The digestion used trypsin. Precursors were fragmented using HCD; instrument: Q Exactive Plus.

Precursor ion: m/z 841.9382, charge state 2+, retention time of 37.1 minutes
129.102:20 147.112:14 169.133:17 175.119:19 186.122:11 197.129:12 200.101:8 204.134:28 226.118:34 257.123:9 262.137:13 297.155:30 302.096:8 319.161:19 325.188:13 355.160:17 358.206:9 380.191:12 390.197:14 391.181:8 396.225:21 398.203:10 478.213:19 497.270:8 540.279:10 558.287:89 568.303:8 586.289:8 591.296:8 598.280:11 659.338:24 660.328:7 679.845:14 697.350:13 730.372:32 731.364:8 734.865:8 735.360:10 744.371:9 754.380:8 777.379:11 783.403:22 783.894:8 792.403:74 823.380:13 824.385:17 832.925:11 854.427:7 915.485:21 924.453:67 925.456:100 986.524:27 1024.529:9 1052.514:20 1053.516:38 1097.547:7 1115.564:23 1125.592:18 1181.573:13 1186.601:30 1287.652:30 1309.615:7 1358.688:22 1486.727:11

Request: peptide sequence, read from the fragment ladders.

The uncharged mass of the precursor at m/z 841.9382 (2+) is 1681.862 Da.

y series, read from the C-terminus, beginning at water plus a proton (19.018):
y1 147.112: +128.094 = K
y2 204.134: +57.022 = G
y3 319.161: +115.027 = D
y4 390.197: +71.036 = A
y6 558.287: +168.090 = a gap (could be A + P, in either order)
y7 659.338: +101.051 = T
y8 730.372: +71.034 = A
y9 915.485: +185.113 = K(+57.02)
y10 986.524: +71.039 = A
y11 1115.564: +129.040 = E
y12 1186.601: +71.037 = A
y13 1287.652: +101.051 = T
y14 1358.688: +71.036 = A
Last y ion to whole peptide (MH+): 324.18 = a gap that this step does not resolve

The b ladder begins at 1.007 (a proton) and is read from the N-terminus:
b2 197.129: +196.122 = a gap (could be P + V, in either order)
b3 325.188: +128.059 = Q
b4 396.225: +71.037 = A
b5 497.270: +101.045 = T
b6 568.303: +71.033 = A
b7 697.350: +129.047 = E
b 1024.529: +327.179 = a gap that this step does not resolve
b 1125.592: +101.063 = T

Putting the steps together: <gap 196.122>QATAEAK[Carbamidomethyl]AT<gap 168.090>ADGK. This is not a full sequence.

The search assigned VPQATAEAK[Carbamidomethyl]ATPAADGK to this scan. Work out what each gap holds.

196.122: VP, 196.121 by calculation
168.090: PA, 168.090 by calculation
Calculated mass 1681.864 Da; observed 1681.862 Da.

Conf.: fairly high, 90%
Interpreted peaks:
- 129.102: y1-H2O
- 147.112: y1
- 169.133: a2
- 186.122: y2-H2O
- 197.129: b2
- 200.101: internal-QA
- 204.134: y2
- 226.118: internal-PQ
- 297.155: internal-PQA
- 319.161: y3
- 325.188: b3
- 355.160: internal-PAAD
- 358.206: internal-K[Carbamidomethyl]AT
- 390.197: y4
- 396.225: b4
- 398.203: internal-PQAT
- 497.270: b5
- 540.279: y6-H2O
- 558.287: y6
- 568.303: b6
- 598.280: internal-PQATAE
- 659.338: y7
- 679.845: y14++
- 697.350: b7
- 730.372: y8
- 731.364: b15-H2O++
- 734.865: y15-H2O++
- 735.360: y15-NH3++
- 783.403: y16-H2O++
- 783.894: y16-NH3++
- 792.403: y16++
- 832.925: parent-H2O++
- 915.485: y9
- 986.524: y10
- 1024.529: b10
- 1097.547: y11-H2O
- 1115.564: y11
- 1125.592: b11
- 1186.601: y12
- 1287.652: y13
- 1358.688: y14